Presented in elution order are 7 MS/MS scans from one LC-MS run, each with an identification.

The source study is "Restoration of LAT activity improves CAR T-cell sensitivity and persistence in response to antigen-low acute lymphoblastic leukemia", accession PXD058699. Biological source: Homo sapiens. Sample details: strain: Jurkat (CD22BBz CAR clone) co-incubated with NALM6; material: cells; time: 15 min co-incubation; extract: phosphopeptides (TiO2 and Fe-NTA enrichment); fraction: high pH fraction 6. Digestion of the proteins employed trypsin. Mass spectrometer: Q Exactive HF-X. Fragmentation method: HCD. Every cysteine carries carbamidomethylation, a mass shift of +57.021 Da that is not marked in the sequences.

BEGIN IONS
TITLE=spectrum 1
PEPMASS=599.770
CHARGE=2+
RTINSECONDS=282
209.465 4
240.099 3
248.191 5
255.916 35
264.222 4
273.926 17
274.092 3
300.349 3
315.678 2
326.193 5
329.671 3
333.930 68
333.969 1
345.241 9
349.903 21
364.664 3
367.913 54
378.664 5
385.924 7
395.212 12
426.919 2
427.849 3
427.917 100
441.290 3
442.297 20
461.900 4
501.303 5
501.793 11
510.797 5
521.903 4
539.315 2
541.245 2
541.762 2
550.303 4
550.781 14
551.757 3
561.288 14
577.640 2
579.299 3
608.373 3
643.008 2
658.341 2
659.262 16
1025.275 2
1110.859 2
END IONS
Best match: R(+6.02)YS(+79.97)PS(+79.97)PPPK(+4.03)
Posterior probability: 99%
Could also be: none
Modified residues: a heavy SILAC label on R1, phosphorylation on S3, phosphorylation on S5 and a SILAC label on K9
Chemical formula: C41[13C]6H71[2H]4N13O19P2
Intensity explained: 18%
Neutral mass: 1197.525 Da
Interpreted peaks:
* 248.191 = y_2
* 326.193 = b_2
* 345.241 = y_3
* 378.664 = b_6-H3PO4 2+
* 395.212 = b_3-H3PO4
* 442.297 = y_4
* 550.781 = p-H3PO4 2+
* 608.373 = y_6-H3PO4
* 659.262 = b_5-H3PO4

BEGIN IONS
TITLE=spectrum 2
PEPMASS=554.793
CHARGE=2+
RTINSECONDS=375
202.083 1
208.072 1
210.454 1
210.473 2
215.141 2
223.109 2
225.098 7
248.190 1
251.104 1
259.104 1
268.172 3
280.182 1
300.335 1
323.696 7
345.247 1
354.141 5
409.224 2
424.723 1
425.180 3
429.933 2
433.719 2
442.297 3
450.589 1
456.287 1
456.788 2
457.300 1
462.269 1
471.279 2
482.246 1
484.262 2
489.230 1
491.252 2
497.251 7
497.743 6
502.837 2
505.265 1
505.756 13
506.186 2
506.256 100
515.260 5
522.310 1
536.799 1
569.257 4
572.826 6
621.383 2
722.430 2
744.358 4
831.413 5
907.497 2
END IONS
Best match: SNGQTVIEEK(+4.03)
Posterior probability: 90%
Could also be: none
Modified residues: a SILAC label on K10
Chemical formula: C45H73[2H]4N13O19
Intensity explained: 6%
Neutral mass: 1107.571 Da
Interpreted peaks:
* 202.083 = b_2
* 259.104 = b_3
* 280.182 = y_2
* 409.224 = y_3
* 522.310 = y_4
* 621.383 = y_5
* 722.430 = y_6
* 907.497 = y_8

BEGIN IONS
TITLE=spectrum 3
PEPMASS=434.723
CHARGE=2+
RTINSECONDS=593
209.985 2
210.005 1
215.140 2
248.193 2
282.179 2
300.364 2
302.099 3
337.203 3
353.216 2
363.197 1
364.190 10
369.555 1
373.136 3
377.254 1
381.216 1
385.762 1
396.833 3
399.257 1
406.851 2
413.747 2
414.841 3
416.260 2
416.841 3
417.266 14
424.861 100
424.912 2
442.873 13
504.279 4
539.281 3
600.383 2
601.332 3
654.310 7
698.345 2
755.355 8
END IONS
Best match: LTDADAMK(+4.03)
Posterior probability: 90%
Could also be: none
Modified residues: a SILAC label on K8
Chemical formula: C35H57[2H]4N9O14S
Intensity explained: 11%
Neutral mass: 867.431 Da
Interpreted peaks:
* 215.140 = b_2
* 282.179 = y_2
* 353.216 = y_3
* 539.281 = y_5
* 654.310 = y_6
* 755.355 = y_7

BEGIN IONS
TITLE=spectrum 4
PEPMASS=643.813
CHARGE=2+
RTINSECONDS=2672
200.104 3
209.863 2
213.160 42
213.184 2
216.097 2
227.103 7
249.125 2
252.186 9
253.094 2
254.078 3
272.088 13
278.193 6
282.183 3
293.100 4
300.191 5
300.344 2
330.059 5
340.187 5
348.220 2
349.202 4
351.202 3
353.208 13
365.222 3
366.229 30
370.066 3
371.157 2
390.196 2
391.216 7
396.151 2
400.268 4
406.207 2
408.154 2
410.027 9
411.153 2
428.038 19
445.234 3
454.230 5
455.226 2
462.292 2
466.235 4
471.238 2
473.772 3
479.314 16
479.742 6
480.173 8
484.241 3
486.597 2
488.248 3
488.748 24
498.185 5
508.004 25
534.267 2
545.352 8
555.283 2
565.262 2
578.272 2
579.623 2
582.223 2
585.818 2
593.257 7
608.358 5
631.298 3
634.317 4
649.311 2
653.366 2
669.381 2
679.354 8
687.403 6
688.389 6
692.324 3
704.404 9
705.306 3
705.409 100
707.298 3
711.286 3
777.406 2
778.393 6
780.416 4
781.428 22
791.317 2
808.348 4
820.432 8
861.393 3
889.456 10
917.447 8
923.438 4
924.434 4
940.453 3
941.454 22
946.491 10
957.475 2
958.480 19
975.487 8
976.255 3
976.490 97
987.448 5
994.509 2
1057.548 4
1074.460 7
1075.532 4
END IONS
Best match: LVSS(+79.97)DPEINTK(+4.03)
Posterior probability: 98%
Could also be: none
Modified residues: phosphorylation on S4 and a SILAC label on K11
Chemical formula: C51H84[2H]4N13O23P
Intensity explained: 54%
Neutral mass: 1285.611 Da
Interpreted peaks:
* 213.160 = b_2
* 216.097 = NT internal
* 227.103 = PE internal
* 252.186 = y_2
* 282.183 = b_3-H2O
* 300.191 = b_3
* 340.187 = PEI internal
* 348.220 = y_3-H2O
* 349.202 = y_3-NH3
* 353.208 = y_6 2+
* 366.229 = y_3
* 370.066 = SS(+79.97)D internal
* 445.234 = y_8-H3PO4 2+
* 454.230 = PEIN internal
* 462.292 = y_4-NH3
* 479.314 = y_4
* 484.241 = b_5-H3PO4
* 488.748 = y_9-H3PO4 2+
* 578.272 = y_10-H2O 2+
* 582.223 = b_5
* 608.358 = y_5
* 687.403 = y_6-H2O
* 688.389 = y_6-NH3
* 705.409 = y_6
* 820.432 = y_7
* 889.456 = y_8-H3PO4
* 976.490 = y_9-H3PO4
* 987.448 = y_8
* 1074.460 = y_9

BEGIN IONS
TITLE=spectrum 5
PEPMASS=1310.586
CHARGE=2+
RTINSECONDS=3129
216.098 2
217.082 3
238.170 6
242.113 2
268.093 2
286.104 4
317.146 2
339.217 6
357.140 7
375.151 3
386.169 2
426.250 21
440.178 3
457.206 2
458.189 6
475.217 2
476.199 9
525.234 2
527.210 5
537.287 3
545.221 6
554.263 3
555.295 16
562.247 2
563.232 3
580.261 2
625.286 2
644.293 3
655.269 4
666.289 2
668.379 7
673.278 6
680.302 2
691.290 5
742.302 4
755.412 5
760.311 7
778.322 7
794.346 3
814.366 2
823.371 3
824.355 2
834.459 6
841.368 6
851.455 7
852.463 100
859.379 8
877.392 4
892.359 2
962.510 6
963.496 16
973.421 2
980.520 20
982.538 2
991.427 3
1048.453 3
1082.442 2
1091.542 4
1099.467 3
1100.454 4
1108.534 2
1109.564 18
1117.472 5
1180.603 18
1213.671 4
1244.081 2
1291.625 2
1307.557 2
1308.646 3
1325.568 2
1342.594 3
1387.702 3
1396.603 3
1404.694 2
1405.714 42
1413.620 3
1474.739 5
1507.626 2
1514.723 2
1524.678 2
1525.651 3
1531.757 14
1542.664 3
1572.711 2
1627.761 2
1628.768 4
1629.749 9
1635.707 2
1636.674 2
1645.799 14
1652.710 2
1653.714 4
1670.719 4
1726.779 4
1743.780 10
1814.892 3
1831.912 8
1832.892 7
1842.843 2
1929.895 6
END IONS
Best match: DTSATSQSVNGS(+79.97)PQAEQPSLESTSK(+4.03)
Posterior probability: 99%
Could also be: none
Modified residues: phosphorylation on S12 and a SILAC label on K25
Chemical formula: C101H163[2H]4N30O49P
Intensity explained: 75%
Neutral mass: 2619.157 Da
Interpreted peaks:
* 216.098 = SQ internal
* 217.082 = b_2
* 238.170 = y_2
* 286.104 = b_3-H2O
* 317.146 = TSQ internal
* 339.217 = y_3
* 357.140 = b_4-H2O
* 375.151 = b_4
* 426.250 = y_4
* 457.206 = QAEQ internal
* 458.189 = b_5-H2O
* 476.199 = b_5
* 537.287 = y_5-H2O
* 545.221 = b_6-H2O
* 555.295 = y_5
* 563.232 = b_6
* 668.379 = y_6
* 673.278 = b_7-H2O
* 691.290 = b_7
* 755.412 = y_7
* 760.311 = b_8-H2O
* 778.322 = b_8
* 834.459 = y_8-H2O
* 852.463 = y_8
* 859.379 = b_9-H2O
* 877.392 = b_9
* 962.510 = y_9-H2O
* 963.496 = y_9-NH3
* 973.421 = b_10-H2O
* 980.520 = y_9
* 991.427 = b_10
* 1048.453 = b_11
* 1109.564 = y_10
* 1117.472 = b_12-H3PO4
* 1180.603 = y_11
* 1291.625 = y_12-NH3
* 1342.594 = b_14-H3PO4
* 1387.702 = y_13-H2O
* 1405.714 = y_13
* 1413.620 = b_15-H3PO4
* 1474.739 = y_14-H3PO4
* 1531.757 = y_15-H3PO4
* 1542.664 = b_16-H3PO4
* 1572.711 = y_14
* 1645.799 = y_16-H3PO4
* 1670.719 = b_17-H3PO4
* 1743.780 = y_16
* 1831.912 = y_18-H3PO4
* 1842.843 = y_17

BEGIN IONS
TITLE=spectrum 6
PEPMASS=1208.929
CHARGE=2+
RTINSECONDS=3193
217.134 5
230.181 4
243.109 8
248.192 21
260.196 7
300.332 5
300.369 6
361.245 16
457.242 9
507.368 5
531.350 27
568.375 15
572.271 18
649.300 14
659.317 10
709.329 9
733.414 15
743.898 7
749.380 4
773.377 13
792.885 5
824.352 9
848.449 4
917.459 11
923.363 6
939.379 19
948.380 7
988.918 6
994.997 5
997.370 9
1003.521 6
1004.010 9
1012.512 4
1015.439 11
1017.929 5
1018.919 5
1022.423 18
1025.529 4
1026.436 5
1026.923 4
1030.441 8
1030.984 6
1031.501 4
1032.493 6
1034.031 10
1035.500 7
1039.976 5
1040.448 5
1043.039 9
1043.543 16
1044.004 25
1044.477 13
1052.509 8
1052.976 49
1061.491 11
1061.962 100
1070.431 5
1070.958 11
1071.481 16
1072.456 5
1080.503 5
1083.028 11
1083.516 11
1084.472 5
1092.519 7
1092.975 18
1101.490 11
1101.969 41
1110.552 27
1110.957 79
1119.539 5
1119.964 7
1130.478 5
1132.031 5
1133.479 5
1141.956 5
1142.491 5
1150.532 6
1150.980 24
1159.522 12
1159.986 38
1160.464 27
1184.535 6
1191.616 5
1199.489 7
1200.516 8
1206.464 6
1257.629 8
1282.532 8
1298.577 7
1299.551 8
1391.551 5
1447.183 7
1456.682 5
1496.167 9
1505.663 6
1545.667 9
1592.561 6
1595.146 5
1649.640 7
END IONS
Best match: VKGGDDHDDT(+79.97)S(+79.97)DS(+79.97)DSDGLTLK
Posterior probability: 98%
Could also be: none
Modified residues: phosphorylation on T10, phosphorylation on S11 and phosphorylation on S13
Chemical formula: C86H140N25O50P3
Intensity explained: 16%
Neutral mass: 2415.843 Da
Interpreted peaks:
* 260.196 = y_2
* 361.245 = y_3
* 457.242 = b_5
* 531.350 = y_5
* 572.271 = b_6
* 709.329 = b_7
* 733.414 = y_7
* 824.352 = b_8
* 848.449 = y_8
* 917.459 = y_9-H3PO4
* 939.379 = b_9
* 1015.439 = y_9
* 1022.423 = b_10-H3PO4
* 1032.493 = y_10-H3PO4
* 1130.478 = y_10
* 1199.489 = y_11-H3PO4

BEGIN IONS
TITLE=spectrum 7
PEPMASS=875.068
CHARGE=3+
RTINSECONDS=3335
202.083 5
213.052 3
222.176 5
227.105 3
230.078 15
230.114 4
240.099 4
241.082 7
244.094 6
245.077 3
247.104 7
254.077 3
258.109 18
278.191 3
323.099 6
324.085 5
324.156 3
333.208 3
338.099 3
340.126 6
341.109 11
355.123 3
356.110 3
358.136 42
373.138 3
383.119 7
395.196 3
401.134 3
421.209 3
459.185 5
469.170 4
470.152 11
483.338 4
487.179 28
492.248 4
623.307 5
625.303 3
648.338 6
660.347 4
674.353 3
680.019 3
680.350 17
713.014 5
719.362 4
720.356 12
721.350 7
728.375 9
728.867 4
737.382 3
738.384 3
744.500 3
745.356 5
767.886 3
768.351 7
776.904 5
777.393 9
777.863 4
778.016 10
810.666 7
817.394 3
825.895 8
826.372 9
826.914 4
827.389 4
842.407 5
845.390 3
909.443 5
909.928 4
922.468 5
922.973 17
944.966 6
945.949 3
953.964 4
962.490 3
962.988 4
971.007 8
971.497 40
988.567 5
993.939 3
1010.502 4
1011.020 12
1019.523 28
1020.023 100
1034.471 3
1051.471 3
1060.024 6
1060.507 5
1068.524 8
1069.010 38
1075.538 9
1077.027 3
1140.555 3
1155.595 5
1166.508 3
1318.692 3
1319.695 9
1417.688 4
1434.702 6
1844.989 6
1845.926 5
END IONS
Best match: NDQEPPPEALDFS(+79.97)DDEK(+4.03)EK(+4.03)EAK(+4.03)
Posterior probability: 99%
Could also be: none
Modified residues: phosphorylation on S13, a SILAC label on K17, a SILAC label on K19 and a SILAC label on K22
Chemical formula: C107H152[2H]12N27O47P
Intensity explained: 54%
Neutral mass: 2622.182 Da
Interpreted peaks:
* 202.083 = a_2
* 213.052 = b_2-NH3
* 222.176 = y_2
* 230.078 = b_2
* 230.114 = QE-CO internal
* 240.099 = QE-H2O internal
* 244.094 = DQ internal
* 245.077 = DE internal
* 258.109 = QE internal
* 324.156 = EPP internal
* 333.208 = y_3-H2O
* 340.126 = b_3-H2O
* 341.109 = b_3-NH3
* 355.123 = DQE-H2O internal
* 358.136 = b_3
* 373.138 = DQE internal
* 395.196 = PPEA internal
* 421.209 = EPPP internal
* 459.185 = a_4
* 469.170 = b_4-H2O
* 470.152 = b_4-NH3
* 483.338 = y_4
* 487.179 = b_4
* 492.248 = PPPEA internal
* 623.307 = PPEALD internal
* 660.347 = y_11-H3PO4 2+
* 744.500 = y_6
* 842.407 = p-H3PO4 3+
* 922.973 = y_16-H3PO4 2+
* 971.497 = y_17-H3PO4 2+
* 988.567 = y_8
* 1020.023 = y_18-H3PO4 2+
* 1060.507 = y_18-NH3 2+
* 1069.010 = y_18 2+
* 1319.695 = y_11-H3PO4
* 1434.702 = y_12-H3PO4